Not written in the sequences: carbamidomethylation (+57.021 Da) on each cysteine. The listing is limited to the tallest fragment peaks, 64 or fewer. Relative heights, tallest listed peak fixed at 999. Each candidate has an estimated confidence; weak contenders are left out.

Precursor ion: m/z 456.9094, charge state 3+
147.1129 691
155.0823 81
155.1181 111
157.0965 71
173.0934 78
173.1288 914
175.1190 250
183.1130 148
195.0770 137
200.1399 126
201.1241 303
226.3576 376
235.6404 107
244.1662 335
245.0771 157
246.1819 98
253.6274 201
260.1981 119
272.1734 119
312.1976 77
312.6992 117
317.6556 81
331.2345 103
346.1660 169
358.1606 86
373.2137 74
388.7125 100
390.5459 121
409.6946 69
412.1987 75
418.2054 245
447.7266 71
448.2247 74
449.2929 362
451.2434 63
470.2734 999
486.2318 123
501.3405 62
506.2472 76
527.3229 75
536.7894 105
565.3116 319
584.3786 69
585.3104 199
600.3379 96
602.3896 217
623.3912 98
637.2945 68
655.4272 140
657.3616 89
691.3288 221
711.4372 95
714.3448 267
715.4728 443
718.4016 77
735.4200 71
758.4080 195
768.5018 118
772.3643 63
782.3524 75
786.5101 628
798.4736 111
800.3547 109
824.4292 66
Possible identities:
  HRPDQGINIYR, 65%
  something else, 35%
Neutral mass: 1367.706 Da
Peak assignments:
175.12  y1
253.63  b4^2+
317.66  b5^2+
346.17  b6^2+
373.21  b3-H2O
506.25  b4
565.31  y4
691.33  b6
735.42  y6

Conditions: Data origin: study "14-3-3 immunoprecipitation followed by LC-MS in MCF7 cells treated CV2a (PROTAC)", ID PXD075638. The sample comes from Homo sapiens. Experimental condition: strain: MCF7; material: cells; extract: pan-14-3-3 immunoprecipitation. The peptides result from digestion with trypsin. Peptides were fragmented with HCD and the spectra were recorded on Orbitrap Exploris 480.